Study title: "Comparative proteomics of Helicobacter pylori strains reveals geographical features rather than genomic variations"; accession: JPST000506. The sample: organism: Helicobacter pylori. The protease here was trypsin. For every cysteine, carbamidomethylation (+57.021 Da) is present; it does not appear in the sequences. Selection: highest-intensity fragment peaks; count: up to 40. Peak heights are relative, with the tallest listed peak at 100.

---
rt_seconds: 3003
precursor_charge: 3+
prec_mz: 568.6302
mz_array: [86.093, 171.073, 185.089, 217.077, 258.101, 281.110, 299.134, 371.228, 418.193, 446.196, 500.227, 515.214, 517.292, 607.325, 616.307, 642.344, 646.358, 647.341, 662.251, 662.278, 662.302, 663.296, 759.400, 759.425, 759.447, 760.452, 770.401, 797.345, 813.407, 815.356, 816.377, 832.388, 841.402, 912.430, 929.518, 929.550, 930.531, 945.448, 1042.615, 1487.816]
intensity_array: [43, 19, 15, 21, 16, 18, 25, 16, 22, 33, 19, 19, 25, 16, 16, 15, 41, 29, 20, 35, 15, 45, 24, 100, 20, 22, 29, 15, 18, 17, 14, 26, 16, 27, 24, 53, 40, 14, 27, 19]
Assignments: 217.077 (b2), 299.134 (internal-PSN), 371.228 (y3-H2O), 446.196 (internal-PSNF), 515.214 (b5), 517.292 (y4), 616.307 (internal-PSNFLG), 646.358 (y5), 662.278 (b6), 759.425 (y6), 815.356 (b8-NH3), 832.388 (b8), 929.518 (y8), 945.448 (b9), 1042.615 (y9), 1487.816 (y13)
Putative IDs:
#1 TDPSNFLGILEQEIK | near certain
Modified residues: none | Formula: C76H122N18O26 | Theoretical neutral mass: 1702.8778 Da | Precursor error: -5.3 ppm | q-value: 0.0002